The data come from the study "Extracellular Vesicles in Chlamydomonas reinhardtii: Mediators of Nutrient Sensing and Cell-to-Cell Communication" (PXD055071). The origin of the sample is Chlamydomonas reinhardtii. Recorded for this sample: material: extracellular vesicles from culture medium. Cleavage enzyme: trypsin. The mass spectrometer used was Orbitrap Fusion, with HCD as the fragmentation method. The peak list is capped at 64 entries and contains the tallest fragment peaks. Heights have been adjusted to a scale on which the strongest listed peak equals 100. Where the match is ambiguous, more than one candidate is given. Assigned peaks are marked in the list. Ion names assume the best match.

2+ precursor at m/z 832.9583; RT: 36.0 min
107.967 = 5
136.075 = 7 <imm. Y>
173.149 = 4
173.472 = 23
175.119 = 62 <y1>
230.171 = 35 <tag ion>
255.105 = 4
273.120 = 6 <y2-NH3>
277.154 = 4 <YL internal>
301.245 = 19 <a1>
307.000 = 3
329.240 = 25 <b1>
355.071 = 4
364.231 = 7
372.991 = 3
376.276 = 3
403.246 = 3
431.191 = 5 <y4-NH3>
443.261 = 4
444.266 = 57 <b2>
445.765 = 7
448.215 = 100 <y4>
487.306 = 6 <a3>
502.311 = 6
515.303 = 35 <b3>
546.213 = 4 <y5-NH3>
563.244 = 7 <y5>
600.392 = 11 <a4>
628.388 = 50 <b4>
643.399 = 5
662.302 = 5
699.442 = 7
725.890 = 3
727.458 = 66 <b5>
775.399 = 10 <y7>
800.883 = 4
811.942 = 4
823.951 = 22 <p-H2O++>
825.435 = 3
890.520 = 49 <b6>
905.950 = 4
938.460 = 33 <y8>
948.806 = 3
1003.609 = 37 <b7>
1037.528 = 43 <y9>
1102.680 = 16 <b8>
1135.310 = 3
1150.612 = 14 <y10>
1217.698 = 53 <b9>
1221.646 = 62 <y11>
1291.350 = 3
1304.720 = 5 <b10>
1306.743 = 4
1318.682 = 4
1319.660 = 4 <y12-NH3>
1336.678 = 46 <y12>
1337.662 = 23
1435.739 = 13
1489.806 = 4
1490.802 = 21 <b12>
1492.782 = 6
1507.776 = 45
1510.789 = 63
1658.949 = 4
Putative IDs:
1. (tmt)-VDAIVYLVDSADR | almost certain, 99%
Chemical formula: C71[13C]4H122N17[15N]O24
Theoretical neutral mass: 1663.8984 Da
Precursor mass error: +2.2 ppm
Matched intensity: 76%
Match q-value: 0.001
Measured neutral mass: 1663.902 Da
Stretches of unproven order: A11-D12